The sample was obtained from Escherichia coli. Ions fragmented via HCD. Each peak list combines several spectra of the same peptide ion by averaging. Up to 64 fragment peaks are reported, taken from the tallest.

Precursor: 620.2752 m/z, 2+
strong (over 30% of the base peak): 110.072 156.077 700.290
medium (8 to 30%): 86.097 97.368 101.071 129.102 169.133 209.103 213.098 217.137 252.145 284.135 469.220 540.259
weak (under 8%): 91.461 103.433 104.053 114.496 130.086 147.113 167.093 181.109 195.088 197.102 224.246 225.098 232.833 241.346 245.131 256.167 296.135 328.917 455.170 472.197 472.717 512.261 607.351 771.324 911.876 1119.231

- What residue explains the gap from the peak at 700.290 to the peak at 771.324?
  The two peaks differ by 71.034; this matches alanine (A), residue mass 71.037.

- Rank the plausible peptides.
  * LMSHAPMGMAGH, 0.99

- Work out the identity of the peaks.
  imm(L/I) at 86.097; imm(M) at 104.053; imm(H) at 110.072; y1 at 156.077; internal HA-28 at 181.109; y2-18 at 195.088; internal SH-28 at 197.102; internal HA at 209.103; y2 at 213.098; a2 at 217.137; internal SH at 225.098; b2 at 245.131; y3 at 284.135; internal SHA at 296.135; b4 at 469.220; y5 at 472.197; a5 at 512.261; b5 at 540.259; y7 at 700.290; y8 at 771.324

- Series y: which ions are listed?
  y1, y2, y3, y5, y7 and y8.

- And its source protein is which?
  N-acetylneuraminate epimerase (nanM, P39371), residues 120 to 131.

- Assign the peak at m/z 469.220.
  Peak m/z 469.220 -> b4: the first 4 residues (LMSH), charge 1+.

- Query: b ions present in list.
  b2, b4 and b5.